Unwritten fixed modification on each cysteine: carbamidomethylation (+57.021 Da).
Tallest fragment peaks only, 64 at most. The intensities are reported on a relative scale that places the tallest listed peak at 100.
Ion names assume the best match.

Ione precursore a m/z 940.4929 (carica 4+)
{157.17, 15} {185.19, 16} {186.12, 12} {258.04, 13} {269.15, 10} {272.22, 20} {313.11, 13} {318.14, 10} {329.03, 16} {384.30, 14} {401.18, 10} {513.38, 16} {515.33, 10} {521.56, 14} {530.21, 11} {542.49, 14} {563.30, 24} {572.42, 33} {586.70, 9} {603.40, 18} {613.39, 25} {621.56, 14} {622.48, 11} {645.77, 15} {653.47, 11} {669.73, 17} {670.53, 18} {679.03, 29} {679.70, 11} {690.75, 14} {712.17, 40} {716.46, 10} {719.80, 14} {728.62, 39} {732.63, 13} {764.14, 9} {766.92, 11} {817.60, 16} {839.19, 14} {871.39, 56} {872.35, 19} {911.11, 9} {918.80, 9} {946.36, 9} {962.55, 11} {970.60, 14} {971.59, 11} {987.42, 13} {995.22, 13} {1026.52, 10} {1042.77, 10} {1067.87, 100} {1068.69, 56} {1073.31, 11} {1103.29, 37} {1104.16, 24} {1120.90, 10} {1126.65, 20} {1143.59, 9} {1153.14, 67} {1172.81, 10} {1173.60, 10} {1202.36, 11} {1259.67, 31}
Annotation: 157.17 a2 | 185.19 b2 | 384.30 b4 | 513.38 b5 | 530.21 y4 | 572.42 b12 2+ | 653.47 b7-H2O | 679.03 b14 2+ | 712.17 y19 3+ | 728.62 b15 2+ | 871.39 y7 | 872.35 y7 13C | 970.60 y8 | 971.59 y8 13C | 1042.77 b11 | 1067.87 y19 2+ | 1103.29 y20 2+ | 1126.65 b12-NH3 | 1143.59 b12 | 1172.81 y10 | 1202.36 y22 2+
Best candidate: ALAQESASKGVTVNVVAPGYIATEMVMAVPEDIRNK (probable)
Modifications: none | Formula: C163H272N44O53S2 | Calculated monoisotopic mass: 3757.9383 Da | Bonds covered: 13 of 35 | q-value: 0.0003 | Neutral mass: 3757.942 Da | Order not fixed by the main ion series: A1-L2, A3-Q4, S6-V11, V13-N14, P18-V26, M27-A28, P30-D32, I33-K36

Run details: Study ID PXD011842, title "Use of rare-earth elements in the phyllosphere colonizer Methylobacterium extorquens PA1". Sample source (organism): Methylorubrum extorquens PA1. Recorded for this sample: strain: PA1; material: bacterial cells. Protein cleavage by trypsin. The spectra come from Orbitrap Fusion, and fragmentation was by HCD. Low-resolution MS/MS; allow 0.5 m/z on fragment masses.